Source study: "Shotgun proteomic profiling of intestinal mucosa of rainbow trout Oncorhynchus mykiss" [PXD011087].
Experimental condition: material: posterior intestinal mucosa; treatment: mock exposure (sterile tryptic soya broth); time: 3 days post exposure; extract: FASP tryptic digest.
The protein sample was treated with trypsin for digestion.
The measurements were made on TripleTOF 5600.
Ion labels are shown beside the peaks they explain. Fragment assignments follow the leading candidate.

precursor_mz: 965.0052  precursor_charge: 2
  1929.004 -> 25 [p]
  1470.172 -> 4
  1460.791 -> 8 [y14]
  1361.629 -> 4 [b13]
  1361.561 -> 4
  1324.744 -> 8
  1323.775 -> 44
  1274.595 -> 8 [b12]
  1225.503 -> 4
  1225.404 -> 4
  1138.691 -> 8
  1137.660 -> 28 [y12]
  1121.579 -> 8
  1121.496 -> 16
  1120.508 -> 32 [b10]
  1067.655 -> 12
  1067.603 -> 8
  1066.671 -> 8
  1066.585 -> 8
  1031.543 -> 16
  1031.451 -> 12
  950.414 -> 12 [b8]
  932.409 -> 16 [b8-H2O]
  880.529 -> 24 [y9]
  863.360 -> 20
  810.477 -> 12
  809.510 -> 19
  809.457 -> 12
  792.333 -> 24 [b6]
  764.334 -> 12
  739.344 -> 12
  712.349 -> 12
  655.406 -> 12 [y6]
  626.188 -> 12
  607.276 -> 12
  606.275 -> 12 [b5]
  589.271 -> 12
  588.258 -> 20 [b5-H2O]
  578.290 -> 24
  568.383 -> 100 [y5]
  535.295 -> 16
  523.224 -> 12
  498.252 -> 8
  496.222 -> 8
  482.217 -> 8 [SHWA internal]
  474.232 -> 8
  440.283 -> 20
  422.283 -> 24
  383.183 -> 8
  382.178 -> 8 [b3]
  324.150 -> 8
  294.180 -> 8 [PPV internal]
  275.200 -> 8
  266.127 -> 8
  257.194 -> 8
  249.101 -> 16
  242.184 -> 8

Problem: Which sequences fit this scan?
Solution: AYFSHWASVAPGSPPVKK (firm)